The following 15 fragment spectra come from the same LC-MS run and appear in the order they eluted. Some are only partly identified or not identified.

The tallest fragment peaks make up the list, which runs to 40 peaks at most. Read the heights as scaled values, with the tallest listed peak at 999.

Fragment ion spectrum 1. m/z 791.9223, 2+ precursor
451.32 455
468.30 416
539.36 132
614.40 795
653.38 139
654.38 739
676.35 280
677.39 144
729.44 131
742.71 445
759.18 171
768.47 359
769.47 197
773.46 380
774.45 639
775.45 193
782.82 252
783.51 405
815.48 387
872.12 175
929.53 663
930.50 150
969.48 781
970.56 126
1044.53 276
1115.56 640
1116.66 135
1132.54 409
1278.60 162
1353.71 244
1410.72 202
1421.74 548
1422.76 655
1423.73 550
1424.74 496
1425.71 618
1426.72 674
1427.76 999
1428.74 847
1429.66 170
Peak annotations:
451.32	y1
468.30	b1
539.36	b2
614.40	y2
653.38	b3
768.47	b4
769.47	b4 isotope
782.82	prec-H2O^2+
815.48	y4
930.50	y5
969.48	b6
970.56	b6 isotope
1044.53	y6
1115.56	y7
1116.66	y7 isotope
1132.54	b7
Top candidate: (tmtpro)-YANN(deam)SNYK(tmtpro)
Estimated confidence: fair
Could also be: (tmtpro)-YAN(deam)NSNYK(tmtpro) - speculative; (tmtpro)-YANNSN(deam)YK(tmtpro) - speculative
The site of the modification is ambiguous.

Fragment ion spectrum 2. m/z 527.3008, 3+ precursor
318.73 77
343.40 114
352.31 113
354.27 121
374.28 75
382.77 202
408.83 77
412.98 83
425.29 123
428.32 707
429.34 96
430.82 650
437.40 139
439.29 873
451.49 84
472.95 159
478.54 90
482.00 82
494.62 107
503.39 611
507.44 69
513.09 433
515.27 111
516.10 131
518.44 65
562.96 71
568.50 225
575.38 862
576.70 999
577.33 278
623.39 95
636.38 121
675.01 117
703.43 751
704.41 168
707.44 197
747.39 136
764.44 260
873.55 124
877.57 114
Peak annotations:
318.73	b3^2+
352.31	y6^2+
354.27	b4^2+
382.77	b5^2+
408.83	y7^2+
428.32	y4
429.34	y4 isotope
437.40	y8^2+
439.29	b6^2+
472.95	y9^2+
503.39	b7^2+
575.38	y5
576.70	b8^2+
636.38	b3
675.01	b10^2+
703.43	y6 or b11^2+
707.44	b4
747.39	b5-NH3
764.44	b5
873.55	y8
877.57	b6
Top candidate: (tmtpro)-SSR(cit)AGLQFPVGR
Estimated confidence: good
Could also be: none
PTMs: a TMTpro tag on the N-terminus and citrullination on R3 | Molecular formula: C63[13C]7H115N19[15N]2O20 | Explained intensity: 69% | Bonds covered: 7 of 11

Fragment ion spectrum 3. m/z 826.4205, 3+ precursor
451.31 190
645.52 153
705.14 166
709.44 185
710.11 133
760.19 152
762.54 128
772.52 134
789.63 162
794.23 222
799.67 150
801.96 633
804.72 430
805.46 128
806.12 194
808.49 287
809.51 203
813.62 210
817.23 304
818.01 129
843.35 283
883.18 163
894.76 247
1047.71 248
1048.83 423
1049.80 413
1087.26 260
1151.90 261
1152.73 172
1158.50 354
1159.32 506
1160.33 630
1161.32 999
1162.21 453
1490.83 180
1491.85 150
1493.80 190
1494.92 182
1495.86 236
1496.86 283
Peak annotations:
645.52	b5^2+
709.44	a1 or b6^2+
760.19	b7^2+
808.49	b8-H2O^2+
817.23	b8^2+
843.35	y7
883.18	b9^2+
1087.26	b13^2+
1151.90	b14^2+
Top candidate: (tmtpro)-K(tmtpro)FEEFQTDMAAHEER at M+1
Estimated confidence: fair
Could also be: none

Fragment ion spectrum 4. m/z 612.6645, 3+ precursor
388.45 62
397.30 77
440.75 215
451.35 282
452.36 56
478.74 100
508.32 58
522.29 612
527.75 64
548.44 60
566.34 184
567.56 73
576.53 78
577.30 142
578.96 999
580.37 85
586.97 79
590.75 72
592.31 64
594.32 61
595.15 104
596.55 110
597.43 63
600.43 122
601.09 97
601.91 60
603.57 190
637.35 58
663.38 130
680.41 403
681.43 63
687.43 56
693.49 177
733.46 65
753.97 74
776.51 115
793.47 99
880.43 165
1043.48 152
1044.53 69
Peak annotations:
397.30	y4^2+
440.75	b6^2+
451.35	y1
452.36	y1 isotope
478.74	y5^2+
522.29	b7^2+
566.34	y2
578.96	b8^2+
600.43	y7-H2O^2+
663.38	y3-NH3
680.41	y3
681.43	y3 isotope
693.49	b10^2+
733.46	b5
776.51	y4-NH3
793.47	y4
880.43	b6
1043.48	b7
1044.53	b7 isotope
Top candidate: (tmtpro)-N(deam)AAGNFYINDK(tmtpro)
Estimated confidence: tentative
Could also be: (tmtpro)-NAAGN(deam)FYINDK(tmtpro) - tentative
The site of the modification is ambiguous.

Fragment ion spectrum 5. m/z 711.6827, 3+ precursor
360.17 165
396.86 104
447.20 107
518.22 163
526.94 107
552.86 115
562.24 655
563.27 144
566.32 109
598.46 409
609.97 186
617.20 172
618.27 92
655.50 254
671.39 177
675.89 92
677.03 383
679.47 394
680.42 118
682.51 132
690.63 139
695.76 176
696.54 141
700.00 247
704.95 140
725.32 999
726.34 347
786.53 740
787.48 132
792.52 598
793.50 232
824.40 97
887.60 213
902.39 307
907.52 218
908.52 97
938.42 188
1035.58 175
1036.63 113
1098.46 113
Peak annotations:
360.17	y3
447.20	y4
562.24	y5
563.27	y5 isotope
566.32	b2
598.46	b7^2+
655.50	b8^2+
671.39	y11^2+
679.47	b3
680.42	b3 isotope
704.95	b9^2+
725.32	y6
726.34	y6 isotope
786.53	b10^2+
792.52	b4
793.50	b4 isotope
824.40	y7
887.60	b12^2+
907.52	b5
908.52	b5 isotope
938.42	y8
1035.58	b6
1036.63	b6 isotope
1098.46	y9
Top candidate: (tmtpro)-NFILDQC(cam)NVYN(deam)SGQR
Estimated confidence: firm
Could also be: none
PTMs: a TMTpro tag on the N-terminus, carbamidomethylation on C7 and deamidation on N11 | Molecular formula: C85[13C]7H142N24[15N]2O30S | Explained intensity: 72% | Bonds covered: 11 of 14

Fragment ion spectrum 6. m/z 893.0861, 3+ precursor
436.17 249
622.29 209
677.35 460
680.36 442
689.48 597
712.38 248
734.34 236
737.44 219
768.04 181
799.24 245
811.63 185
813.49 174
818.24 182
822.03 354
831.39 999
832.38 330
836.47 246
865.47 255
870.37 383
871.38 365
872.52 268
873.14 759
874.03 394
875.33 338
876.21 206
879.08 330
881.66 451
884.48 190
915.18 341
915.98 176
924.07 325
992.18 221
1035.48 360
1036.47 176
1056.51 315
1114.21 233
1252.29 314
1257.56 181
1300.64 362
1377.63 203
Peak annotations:
436.17	y3
677.35	y6
680.36	b4
689.48	y15^2+
734.34	y7
737.44	b5
768.04	y16^2+
811.63	y17^2+
822.03	b15^2+
831.39	y8
832.38	y8 isotope
884.48	b6
924.07	b17^2+
992.18	b19-H2O^2+
1035.48	y10
1036.47	y10 isotope
1056.51	b8
1252.29	b24^2+
1300.64	b10
1377.63	y15
Top candidate: (tmtpro)-GGNFGFGDSR(cit)GGGGNFGPGPGSNFR
Estimated confidence: fair
Could also be: (tmtpro)-GGNFGFGDSRGGGGN(deam)FGPGPGSNFR - speculative
The site of the modification is ambiguous.

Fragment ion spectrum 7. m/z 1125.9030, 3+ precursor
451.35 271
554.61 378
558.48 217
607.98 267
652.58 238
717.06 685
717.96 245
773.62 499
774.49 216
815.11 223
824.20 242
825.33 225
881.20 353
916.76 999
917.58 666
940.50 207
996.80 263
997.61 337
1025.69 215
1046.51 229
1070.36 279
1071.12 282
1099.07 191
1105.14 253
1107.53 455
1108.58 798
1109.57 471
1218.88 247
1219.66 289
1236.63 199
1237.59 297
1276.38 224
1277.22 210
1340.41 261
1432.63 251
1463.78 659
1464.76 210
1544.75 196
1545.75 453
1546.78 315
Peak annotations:
451.35	y1
652.58	b9^2+
717.06	b10^2+
773.62	b11^2+
815.11	b12-H2O^2+
824.20	b12^2+
881.20	b13^2+
916.76	b14^2+
940.50	y5
996.80	b15^2+
1046.51	b6
1070.36	b16^2+
1108.58	y7
1109.57	y7 isotope
1218.88	b19^2+
1219.66	y8-H2O
1237.59	y8
1276.38	b20^2+
1340.41	b21^2+
1432.63	b10
1544.75	y10
1545.75	b11
1546.78	b11 isotope
Top candidate: (tmtpro)-AYHEQLSVAEITNAC(cam)FEPAN(deam)QM(ox)VK(tmtpro)
Estimated confidence: good
Could also be: none
PTMs: a TMTpro tag on the N-terminus, carbamidomethylation on C15, deamidation on N20, oxidation on M22 and a TMTpro tag on K24 | Molecular formula: C135[13C]14H233N33[15N]4O47S2 | Explained intensity: 61% | Bonds covered: 14 of 23

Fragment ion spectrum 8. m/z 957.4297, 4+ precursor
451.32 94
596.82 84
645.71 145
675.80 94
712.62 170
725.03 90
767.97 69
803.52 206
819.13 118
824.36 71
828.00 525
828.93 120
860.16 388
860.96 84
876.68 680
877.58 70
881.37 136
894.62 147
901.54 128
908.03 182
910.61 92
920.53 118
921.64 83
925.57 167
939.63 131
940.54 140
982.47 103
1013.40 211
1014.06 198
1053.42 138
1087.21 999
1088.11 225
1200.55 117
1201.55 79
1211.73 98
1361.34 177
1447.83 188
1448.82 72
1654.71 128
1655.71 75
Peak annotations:
596.82	b8^2+
767.97	b11^2+
803.52	b12^2+
824.36	y7
828.00	y16^2+
860.16	b13^2+
881.37	y8
901.54	y17^2+
982.47	y9
1013.40	b15^2+
1053.42	y10
1087.21	b16^2+
1200.55	y11
1201.55	y11 isotope
1654.71	y16
1655.71	y16 isotope
Top candidate: (tmtpro)-QTFTGHESDINAIC(cam)FFPN(deam)GNAFATGSDDATC(cam)R
Estimated confidence: fair
Could also be: (tmtpro)-QTFTGHESDINAIC(cam)FFPNGN(deam)AFATGSDDATC(cam)R - speculative
The site of the modification is ambiguous.

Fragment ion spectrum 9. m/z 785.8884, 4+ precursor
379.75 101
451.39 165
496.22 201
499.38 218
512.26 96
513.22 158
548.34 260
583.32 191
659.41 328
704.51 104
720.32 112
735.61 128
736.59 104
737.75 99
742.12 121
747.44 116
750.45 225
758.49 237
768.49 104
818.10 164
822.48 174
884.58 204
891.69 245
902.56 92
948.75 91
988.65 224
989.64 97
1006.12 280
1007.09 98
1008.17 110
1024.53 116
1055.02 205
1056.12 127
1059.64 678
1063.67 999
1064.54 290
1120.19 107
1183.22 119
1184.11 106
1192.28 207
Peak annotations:
496.22	y4
583.32	y5
659.41	b4
758.49	b5
818.10	y15^2+
884.58	b7-H2O
891.69	y16^2+
902.56	b7
948.75	y17^2+
1006.12	y18^2+
1063.67	y19^2+
1120.19	y20^2+
1192.28	y22^2+
Top candidate: (tmtpro)-IAGLVGSIDNDFC(cam)GTDMTIGTDSALHR
Estimated confidence: good
Could also be: none
PTMs: a TMTpro tag on the N-terminus and carbamidomethylation on C13 | Molecular formula: C126[13C]7H215N35[15N]2O46S2 | Explained intensity: 43% | Bonds covered: 10 of 26

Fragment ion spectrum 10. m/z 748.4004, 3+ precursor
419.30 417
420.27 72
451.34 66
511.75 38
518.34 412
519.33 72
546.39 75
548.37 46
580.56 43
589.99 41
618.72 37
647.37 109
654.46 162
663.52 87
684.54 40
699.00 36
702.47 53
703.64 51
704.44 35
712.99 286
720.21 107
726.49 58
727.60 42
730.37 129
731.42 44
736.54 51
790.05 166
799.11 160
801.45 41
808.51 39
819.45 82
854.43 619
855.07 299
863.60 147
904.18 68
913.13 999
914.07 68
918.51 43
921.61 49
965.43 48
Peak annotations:
419.30	y3
420.27	y3 isotope
518.34	y4
519.33	y4 isotope
647.37	y5
654.46	b10-H2O^2+
663.52	b10^2+
712.99	b11^2+
730.37	y6-H2O
790.05	b13-H2O^2+
799.11	b13^2+
801.45	y7-H2O
808.51	b5
819.45	y7
854.43	b14-H2O^2+
863.60	b14^2+
913.13	b15^2+
918.51	y8
921.61	b6
Top candidate: (tmtpro)-GFLGELTSSEVATEVPFR
Estimated confidence: good
Could also be: none
PTMs: a TMTpro tag on the N-terminus | Molecular formula: C95[13C]7H160N22[15N]2O32 | Explained intensity: 75% | Bonds covered: 7 of 17

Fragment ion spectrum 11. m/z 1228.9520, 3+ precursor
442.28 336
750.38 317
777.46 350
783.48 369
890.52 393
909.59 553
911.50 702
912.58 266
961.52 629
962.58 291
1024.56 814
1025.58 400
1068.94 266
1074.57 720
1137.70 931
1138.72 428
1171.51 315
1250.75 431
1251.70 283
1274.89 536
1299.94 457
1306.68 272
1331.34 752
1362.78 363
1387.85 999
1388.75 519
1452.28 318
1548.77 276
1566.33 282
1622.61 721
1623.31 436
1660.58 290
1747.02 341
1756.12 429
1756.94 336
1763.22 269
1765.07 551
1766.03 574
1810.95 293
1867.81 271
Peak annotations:
442.28	y4
777.46	b5
783.48	y7
890.52	b6
909.59	y16^2+
911.50	y8
912.58	y8 isotope
961.52	b7
962.58	b7 isotope
1024.56	y9
1025.58	y9 isotope
1068.94	y19^2+
1074.57	b8
1137.70	y10
1138.72	y10 isotope
1250.75	y11
1251.70	y11 isotope
1274.89	b20^2+
1331.34	b21^2+
1362.78	y23^2+ or b10
1387.85	y12
1388.75	y12 isotope
1548.77	b11
1622.61	b26^2+
1747.02	b29-H2O^2+
1756.12	b29^2+
1867.81	b14
Top candidate: (tmtpro)-ETGANLAIC(cam)QWGFDDEAN(deam)HLLLQNNLPAVR
Estimated confidence: fair
Could also be: none

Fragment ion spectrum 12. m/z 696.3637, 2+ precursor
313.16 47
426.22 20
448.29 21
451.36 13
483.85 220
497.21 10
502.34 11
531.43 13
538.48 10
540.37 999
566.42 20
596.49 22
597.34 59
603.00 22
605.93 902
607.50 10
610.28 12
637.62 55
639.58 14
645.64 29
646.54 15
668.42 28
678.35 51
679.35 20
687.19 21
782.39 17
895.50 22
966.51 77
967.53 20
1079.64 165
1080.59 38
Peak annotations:
313.16	y2
426.22	y3
497.21	y4
596.49	b3
782.39	b5
895.50	b6
966.51	b7
967.53	b7 isotope
1079.64	b8
1080.59	b8 isotope
Top candidate: (tmtpro)-GSFGELALMY
Estimated confidence: good
Could also be: none
PTMs: a TMTpro tag on the N-terminus | Molecular formula: C58[13C]7H99N11[15N]2O18S | Explained intensity: 15% | Bonds covered: 5 of 9

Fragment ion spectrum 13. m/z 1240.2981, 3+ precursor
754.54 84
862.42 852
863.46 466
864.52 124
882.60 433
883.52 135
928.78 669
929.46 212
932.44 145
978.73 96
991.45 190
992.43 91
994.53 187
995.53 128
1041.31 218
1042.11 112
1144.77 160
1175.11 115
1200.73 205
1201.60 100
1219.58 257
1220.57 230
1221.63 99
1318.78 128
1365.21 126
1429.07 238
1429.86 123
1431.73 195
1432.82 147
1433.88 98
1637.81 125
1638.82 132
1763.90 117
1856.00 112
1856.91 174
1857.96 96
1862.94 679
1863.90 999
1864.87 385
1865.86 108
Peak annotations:
862.42	y8
863.46	y8 isotope
932.44	b14^2+
991.45	y9
992.43	y9 isotope
1144.77	y21^2+
1200.73	b19^2+
1219.58	y11
1220.57	y11 isotope
1318.78	y12
1429.07	b23^2+
1431.73	y13
1432.82	y13 isotope
1863.90	b14
1864.87	b14 isotope
Top candidate: (tmtpro)-IN(deam)VYYNEATGGNYVPRAVLVDLEPGTMDSVR at M+1
Estimated confidence: tentative
Could also be: (tmtpro)-INVYYN(deam)EATGGNYVPRAVLVDLEPGTMDSVR at M+1 - tentative; (tmtpro)-INVYYNEATGGN(deam)YVPRAVLVDLEPGTMDSVR at M+1 - speculative

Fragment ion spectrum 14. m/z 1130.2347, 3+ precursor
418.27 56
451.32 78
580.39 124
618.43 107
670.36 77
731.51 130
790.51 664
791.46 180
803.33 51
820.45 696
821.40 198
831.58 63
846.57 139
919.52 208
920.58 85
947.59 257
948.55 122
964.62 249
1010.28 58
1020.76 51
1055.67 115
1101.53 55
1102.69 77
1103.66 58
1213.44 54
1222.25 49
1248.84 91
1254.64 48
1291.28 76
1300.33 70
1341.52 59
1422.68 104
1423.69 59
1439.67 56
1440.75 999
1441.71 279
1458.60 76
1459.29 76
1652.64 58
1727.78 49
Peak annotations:
418.27	b1
451.32	y1
580.39	y2
618.43	b3
731.51	b4
790.51	y4
791.46	y4 isotope
831.58	b13^2+
846.57	b5
919.52	y5
920.58	y5 isotope
947.59	b6
948.55	b6 isotope
1010.28	b16^2+
1101.53	b8
1248.84	b9
1291.28	b20-H2O^2+
1300.33	b20^2+
1727.78	y11
Top candidate: (tmtpro)-LTVIDTPGFGDQINNENC(triox)WEPIEK(tmtpro)
Estimated confidence: good
Could also be: none
PTMs: a TMTpro tag on the N-terminus, trioxidation on C18 and a TMTpro tag on K24 | Molecular formula: C136[13C]14H232N32[15N]4O50S | Explained intensity: 43% | Bonds covered: 13 of 23

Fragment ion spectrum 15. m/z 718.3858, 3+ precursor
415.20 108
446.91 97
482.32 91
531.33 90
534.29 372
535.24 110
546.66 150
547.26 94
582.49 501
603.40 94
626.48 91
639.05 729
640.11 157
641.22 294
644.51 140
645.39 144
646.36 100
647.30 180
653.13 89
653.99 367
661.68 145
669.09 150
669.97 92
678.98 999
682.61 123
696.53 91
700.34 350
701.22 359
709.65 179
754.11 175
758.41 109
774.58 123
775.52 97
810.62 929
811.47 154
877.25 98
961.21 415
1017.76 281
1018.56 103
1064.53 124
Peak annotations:
534.29	y5
535.24	y5 isotope
582.49	b8^2+
639.05	b9^2+
647.30	y6
696.53	b10^2+
754.11	b11^2+
810.62	b12^2+
877.25	y8
961.21	b15^2+
1017.76	b16^2+
Top candidate: (tmtpro)-QFLQAAEAIDDIPFGIT
Estimated confidence: tentative
Could also be: none

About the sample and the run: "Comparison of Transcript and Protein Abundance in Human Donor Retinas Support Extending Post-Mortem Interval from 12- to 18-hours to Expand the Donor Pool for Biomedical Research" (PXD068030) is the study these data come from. The sample was taken from Homo sapiens. Recorded for this sample: material: retina (macular punch inferior to fovea); mixed in multiplex: post-mortem interval 12 h and 18 h, 7 donors; fraction: high pH fraction 26% acetonitrile. The protease here was trypsin. Spectra were acquired by CID fragmentation; the instrument was Orbitrap Eclipse. Fragment masses are of low resolution, good to about 0.5 m/z.